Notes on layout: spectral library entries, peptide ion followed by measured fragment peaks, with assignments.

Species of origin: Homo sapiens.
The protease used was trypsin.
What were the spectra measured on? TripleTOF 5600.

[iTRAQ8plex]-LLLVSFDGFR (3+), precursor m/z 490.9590
141.096/9, 153.108/11, 158.090/9, 175.089/9, 175.120/20 [y1],
185.167/14, 201.186/20, 207.111/17, 305.206/20, 362.233/9,
379.211/60 [y3], 390.293/11, 417.303/11, 418.290/100, 452.284/9,
455.114/9, 494.234/30 [y4], 530.376/9, 531.376/91, 532.392/9,
562.273/6, 575.270/6, 616.457/9, 641.318/20, 643.461/9,
644.468/26 [b3], 711.312/10 [y6-17], 728.339/54 [y6], 729.325/23, 827.386/17,
828.429/6, 940.494/8 [y8], 972.538/3, 1029.420/3, 1135.329/3,
1170.626/3
Assignment confidence: firm, 99%

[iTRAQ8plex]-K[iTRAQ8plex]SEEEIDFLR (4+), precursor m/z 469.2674
102.055/12 [immonium E], 136.077/18, 141.097/14, 143.104/32, 145.105/26,
147.110/21, 156.112/12, 158.090/18 [y1-17], 161.113/12, 175.118/55 [y1],
188.154/12, 197.130/15, 201.182/81, 203.184/19, 205.190/12,
219.193/39, 221.195/13, 233.167/13, 235.108/20, 241.080/20,
263.107/11, 271.178/14 [y2-17], 288.202/20 [y2], 304.221/14, 305.209/38,
305.213/18 [tag ion], 369.261/33 [b1^2], 418.304/11, 420.240/11, 435.271/65 [y3],
440.283/18, 451.317/39, 463.285/22, 477.298/17 [b3^2], 550.301/100 [y4],
663.388/30 [y5], 792.446/10, 824.535/11 [b2], 1082.622/27 [b4], 1211.688/20 [b5]
Assignment confidence: firm, 99%